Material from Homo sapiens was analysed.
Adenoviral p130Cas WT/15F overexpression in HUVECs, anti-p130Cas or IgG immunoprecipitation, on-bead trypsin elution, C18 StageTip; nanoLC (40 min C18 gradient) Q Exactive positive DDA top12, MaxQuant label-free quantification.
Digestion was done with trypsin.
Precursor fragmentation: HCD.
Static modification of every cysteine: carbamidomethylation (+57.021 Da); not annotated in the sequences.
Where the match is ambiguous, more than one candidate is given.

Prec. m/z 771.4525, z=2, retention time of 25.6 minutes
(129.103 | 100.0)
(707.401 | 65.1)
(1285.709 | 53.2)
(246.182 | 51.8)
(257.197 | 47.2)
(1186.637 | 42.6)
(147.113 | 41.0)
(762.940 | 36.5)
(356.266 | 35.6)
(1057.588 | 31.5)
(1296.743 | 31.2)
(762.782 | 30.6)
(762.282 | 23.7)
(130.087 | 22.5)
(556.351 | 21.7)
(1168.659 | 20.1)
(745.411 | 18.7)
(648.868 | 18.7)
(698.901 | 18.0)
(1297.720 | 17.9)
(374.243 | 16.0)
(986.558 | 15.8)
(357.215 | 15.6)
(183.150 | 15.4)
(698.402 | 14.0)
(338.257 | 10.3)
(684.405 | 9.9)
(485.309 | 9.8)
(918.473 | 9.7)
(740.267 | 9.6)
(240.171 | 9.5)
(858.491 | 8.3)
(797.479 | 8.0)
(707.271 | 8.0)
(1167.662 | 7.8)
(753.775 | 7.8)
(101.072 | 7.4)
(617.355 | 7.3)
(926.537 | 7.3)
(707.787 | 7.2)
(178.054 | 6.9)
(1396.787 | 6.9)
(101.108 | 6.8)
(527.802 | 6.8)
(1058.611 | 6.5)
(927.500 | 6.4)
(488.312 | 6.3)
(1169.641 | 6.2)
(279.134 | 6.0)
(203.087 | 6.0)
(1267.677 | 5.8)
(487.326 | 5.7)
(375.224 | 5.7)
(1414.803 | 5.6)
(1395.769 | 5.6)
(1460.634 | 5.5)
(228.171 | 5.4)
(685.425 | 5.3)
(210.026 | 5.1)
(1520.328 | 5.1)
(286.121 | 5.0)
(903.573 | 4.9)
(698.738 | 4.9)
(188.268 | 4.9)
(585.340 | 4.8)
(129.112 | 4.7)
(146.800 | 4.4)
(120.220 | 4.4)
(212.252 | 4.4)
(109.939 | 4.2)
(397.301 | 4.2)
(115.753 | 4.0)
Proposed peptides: {"KKVEAQLQ[Deamidated]ELQVK": "55%", "KKVEAQLQELQ[Deamidated]VK": "40%"}
Too few site-determining ions to place the modification firmly.
Observed mass: 1540.890 Da
Fragment annotation (best match): 101.072 is imm(Q), 101.108 is a1, 129.103 is y1-H2O, 130.087 is y1-NH3, 147.113 is y1, 228.171 is y2-H2O, 240.171 is b2-NH3, 246.182 is y2, 257.197 is b2, 338.257 is b3-H2O, 356.266 is b3, 357.215 is y3-NH3, 374.243 is y3, 485.309 is b4, 487.326 is y4, 556.351 is b5, 648.868 is b11^2, 684.405 is b6, 698.402 is b12^2, 698.901 is y12-NH3^2, 707.401 is y12^2, 745.411 is y6, 762.940 is precursor-NH3^2, 797.479 is b7, 858.491 is y7, 926.537 is b8, 986.558 is y8, 1057.588 is y9, 1168.659 is b10, 1186.637 is y10, 1267.677 is y11-H2O, 1285.709 is y11, 1395.769 is b12, 1396.787 is y12-NH3